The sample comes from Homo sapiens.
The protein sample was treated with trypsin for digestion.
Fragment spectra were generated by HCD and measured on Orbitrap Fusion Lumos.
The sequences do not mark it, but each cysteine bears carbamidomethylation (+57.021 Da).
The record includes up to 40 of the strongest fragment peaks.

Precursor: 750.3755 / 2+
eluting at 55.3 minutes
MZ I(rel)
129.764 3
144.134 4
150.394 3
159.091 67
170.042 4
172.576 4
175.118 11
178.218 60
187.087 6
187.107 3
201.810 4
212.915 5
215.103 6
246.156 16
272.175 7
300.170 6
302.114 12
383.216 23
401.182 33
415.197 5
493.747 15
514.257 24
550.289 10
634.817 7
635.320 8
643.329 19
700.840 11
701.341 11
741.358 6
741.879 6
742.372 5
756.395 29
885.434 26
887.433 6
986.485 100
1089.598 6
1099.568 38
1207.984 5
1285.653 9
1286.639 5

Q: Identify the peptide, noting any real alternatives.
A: VDWLTEK(gg)MHAR (confidence 99%)

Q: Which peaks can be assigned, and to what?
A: {"159.091": "immonium W", "175.118": "y(1)", "187.107": "a(2)", "215.103": "b(2)", "246.156": "y(2)", "272.175": "internal WL-28", "300.170": "internal WL", "302.114": "internal DW", "383.216": "y(3)", "401.182": "b(3)", "415.197": "internal DWL", "493.747": "b(7)^2", "514.257": "b(4)", "550.289": "y(8)^2", "634.817": "y(9)-17^2", "635.320": "y(9)-17^2+i", "643.329": "y(9)^2", "700.840": "y(10)^2", "701.341": "y(10)^2+i", "741.358": "precursor-18^2", "756.395": "y(5)", "885.434": "y(6)", "986.485": "b(7)", "1099.568": "y(8)", "1285.653": "y(9)"}

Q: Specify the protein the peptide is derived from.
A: Eukaryotic initiation factor 4A-I (EIF4A1, P60842), residues 285 to 295; number of other genes with the same peptide: 1.

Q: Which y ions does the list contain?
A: y1, y2, y3, y5, y6, y8, y9 and y10.

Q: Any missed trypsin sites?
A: No site was missed.

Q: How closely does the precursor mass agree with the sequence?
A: Expected m/z 750.3748; deviation +0.9 ppm.